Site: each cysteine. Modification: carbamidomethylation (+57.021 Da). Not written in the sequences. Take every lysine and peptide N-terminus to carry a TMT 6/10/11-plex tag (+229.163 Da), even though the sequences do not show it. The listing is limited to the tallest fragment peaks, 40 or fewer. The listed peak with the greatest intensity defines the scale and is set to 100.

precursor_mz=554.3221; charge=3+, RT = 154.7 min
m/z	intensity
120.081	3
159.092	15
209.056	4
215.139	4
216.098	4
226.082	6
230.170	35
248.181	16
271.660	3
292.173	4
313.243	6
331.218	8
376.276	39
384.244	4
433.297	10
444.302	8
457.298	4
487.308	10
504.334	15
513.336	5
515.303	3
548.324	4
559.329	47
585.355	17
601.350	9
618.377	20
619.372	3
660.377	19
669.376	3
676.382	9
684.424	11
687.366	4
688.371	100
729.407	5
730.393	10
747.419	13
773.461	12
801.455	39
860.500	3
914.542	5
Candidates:
1) TLDEILENQK (prob. 99%)
Modifications: only the fixed ones
Measured neutral mass: 1659.944 Da
Assignments:
b4	688.371
b3	559.329
b5	801.455
y1	376.276
intact tag	230.170
y3	618.377
a4	660.377
y2	504.334
y4	747.419
a5	773.461
y2-NH3	487.308
y4-NH3	730.393
y3-NH3	601.350
b2	444.302
b1	331.218
b6	914.542
y4-H2O	729.407
p-H2O+++	548.324
y5	860.500

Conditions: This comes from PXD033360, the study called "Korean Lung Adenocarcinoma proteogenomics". Biological source: Homo sapiens. The sample: material: lung tissue; clinical group: never-smoker lung adenocarcinoma without EGFR or ALK alteration; extract: tryptic peptides, high-pH reversed-phase fraction, global proteome; fraction: 14. Enzymatic digestion was performed using trypsin. The spectra come from Q Exactive, and fragmentation was by HCD.